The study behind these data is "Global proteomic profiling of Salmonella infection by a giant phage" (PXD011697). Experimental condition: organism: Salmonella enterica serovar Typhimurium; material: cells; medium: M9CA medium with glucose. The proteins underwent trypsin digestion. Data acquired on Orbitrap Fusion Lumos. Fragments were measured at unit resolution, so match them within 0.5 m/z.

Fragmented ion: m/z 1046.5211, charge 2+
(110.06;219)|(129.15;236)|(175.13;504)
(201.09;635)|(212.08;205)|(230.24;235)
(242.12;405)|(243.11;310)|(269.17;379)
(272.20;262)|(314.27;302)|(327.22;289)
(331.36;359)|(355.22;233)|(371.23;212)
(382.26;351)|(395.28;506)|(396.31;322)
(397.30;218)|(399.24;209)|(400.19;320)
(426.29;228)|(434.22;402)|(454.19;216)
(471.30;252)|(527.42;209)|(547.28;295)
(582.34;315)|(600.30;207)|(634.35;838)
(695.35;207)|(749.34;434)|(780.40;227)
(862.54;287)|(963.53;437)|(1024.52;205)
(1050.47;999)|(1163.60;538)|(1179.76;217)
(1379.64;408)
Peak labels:
175.13: y1
434.22: y4
547.28: y5
634.35: y6
749.34: y7
862.54: y8
963.53: y9
1050.47: y10
1163.60: y11
1379.64: y13
201.09: b2
314.27: b3
371.23: b4
600.30: b6
272.20: y2-H2O
454.19: b5-H2O
695.35: b7-H2O
1024.52: b10-H2O
582.34: b6-H2O or y11(2+)
Potential peptides:
1. AELGTQLSELSTLDSLGSDR - near certain
Mods: none
Molecular formula: C86H146N24O36
Monoisotopic mass: 2091.0332 Da
Explained intensity: 57%
Cleavages seen: 14 of 19
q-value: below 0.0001
Measured neutral mass: 2091.028 Da
Residues whose order the peaks leave open: A1-E2, T5-Q6, S8-E9, G17-D19